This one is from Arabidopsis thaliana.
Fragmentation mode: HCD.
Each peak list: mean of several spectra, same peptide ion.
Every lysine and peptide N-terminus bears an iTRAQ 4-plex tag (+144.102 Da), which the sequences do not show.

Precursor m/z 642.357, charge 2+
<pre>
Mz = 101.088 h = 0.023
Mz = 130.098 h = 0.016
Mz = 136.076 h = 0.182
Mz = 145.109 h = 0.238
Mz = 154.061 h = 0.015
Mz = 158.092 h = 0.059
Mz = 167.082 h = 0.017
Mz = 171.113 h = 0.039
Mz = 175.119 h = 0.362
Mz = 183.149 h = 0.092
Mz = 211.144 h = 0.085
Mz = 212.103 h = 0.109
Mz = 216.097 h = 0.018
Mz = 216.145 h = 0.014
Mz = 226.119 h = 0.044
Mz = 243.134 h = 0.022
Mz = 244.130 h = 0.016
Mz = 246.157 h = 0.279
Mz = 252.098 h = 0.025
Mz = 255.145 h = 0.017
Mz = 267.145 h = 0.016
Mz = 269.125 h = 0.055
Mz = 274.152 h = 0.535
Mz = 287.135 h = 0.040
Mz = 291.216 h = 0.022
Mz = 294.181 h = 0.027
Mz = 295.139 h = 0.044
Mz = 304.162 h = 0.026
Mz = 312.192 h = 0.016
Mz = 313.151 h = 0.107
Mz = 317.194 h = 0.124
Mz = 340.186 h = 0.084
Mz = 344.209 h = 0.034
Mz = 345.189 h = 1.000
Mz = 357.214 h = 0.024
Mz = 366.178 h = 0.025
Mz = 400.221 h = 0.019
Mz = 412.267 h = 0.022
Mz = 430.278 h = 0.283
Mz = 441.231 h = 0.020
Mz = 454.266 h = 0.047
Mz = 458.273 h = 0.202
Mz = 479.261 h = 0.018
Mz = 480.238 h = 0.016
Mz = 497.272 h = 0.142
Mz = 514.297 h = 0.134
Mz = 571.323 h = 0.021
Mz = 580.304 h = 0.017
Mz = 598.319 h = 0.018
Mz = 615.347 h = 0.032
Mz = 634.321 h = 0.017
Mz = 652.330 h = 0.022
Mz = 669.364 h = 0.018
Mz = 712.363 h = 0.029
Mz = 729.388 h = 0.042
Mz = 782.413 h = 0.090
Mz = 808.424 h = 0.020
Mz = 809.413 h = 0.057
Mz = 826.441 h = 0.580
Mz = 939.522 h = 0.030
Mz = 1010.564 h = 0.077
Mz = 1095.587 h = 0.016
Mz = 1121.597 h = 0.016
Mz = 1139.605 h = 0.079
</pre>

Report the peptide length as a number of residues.
10 residues long.

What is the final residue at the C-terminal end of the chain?
Arginine, i.e. R.

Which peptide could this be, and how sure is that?
1) EAIPNTPLER, 0.99

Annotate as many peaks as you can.
cleaved tag = 145.109; y1-NH3 = 158.092; y1 = 175.119; int. IP-CO = 183.149; int. IP = 211.144; int. PN = 212.103; int. NT = 216.097; int. LE = 243.134; a1 = 246.157; b1 = 274.152; y2-NH3 = 287.135; int. TPL-H2O = 294.181; int. PNT-H2O = 295.139; y2 = 304.162; int. TPL = 312.192; int. PNT = 313.151; a2 = 317.194; int. PLE = 340.186; b2 = 345.189; y3-NH3 = 400.221; a3 = 430.278; int. TPLE = 441.231; b3 = 458.273; y4-NH3 = 497.272; y4 = 514.297; y5-NH3 = 598.319; y5 = 615.347; int. PNTPLE = 652.330; b5 = 669.364; y6-NH3 = 712.363; y6 = 729.388; y7-H2O = 808.424; y7-NH3 = 809.413; y7 = 826.441; y8 = 939.522; y9 = 1010.564